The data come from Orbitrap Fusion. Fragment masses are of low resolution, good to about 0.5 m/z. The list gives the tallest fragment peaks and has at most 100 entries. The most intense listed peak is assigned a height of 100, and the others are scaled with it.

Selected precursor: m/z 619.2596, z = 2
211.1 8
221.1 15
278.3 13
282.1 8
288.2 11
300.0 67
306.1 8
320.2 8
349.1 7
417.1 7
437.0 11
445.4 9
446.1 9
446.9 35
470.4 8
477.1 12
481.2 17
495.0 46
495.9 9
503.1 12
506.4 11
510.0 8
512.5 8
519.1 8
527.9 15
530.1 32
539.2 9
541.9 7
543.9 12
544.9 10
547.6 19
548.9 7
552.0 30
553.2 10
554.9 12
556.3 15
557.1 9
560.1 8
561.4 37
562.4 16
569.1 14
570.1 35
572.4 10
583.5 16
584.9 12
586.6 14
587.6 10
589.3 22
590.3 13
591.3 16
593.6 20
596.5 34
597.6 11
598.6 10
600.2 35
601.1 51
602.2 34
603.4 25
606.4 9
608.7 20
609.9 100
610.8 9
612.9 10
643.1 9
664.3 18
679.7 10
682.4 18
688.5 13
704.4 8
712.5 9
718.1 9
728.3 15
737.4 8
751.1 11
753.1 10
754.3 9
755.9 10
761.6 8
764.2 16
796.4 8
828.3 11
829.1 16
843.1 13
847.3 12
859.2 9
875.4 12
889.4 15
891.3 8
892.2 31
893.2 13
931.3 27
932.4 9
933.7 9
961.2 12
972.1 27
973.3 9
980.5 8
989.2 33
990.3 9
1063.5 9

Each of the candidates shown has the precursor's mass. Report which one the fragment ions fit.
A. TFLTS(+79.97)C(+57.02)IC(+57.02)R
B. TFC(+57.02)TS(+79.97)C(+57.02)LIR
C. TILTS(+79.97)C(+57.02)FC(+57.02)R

The answer is B. Series b and y, matched ions: 5 for A, 9 for B and 5 for C.

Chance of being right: 0.98
Matched peaks:
mz,ion
221.1,a2
288.2,y2
561.4,y4
562.4,y4 13C
570.1,precursor-H3PO4++
609.9,precursor-H2O++
728.3,y5
891.3,y7-H3PO4
989.2,y7
990.3,y7 13C
1063.5,b8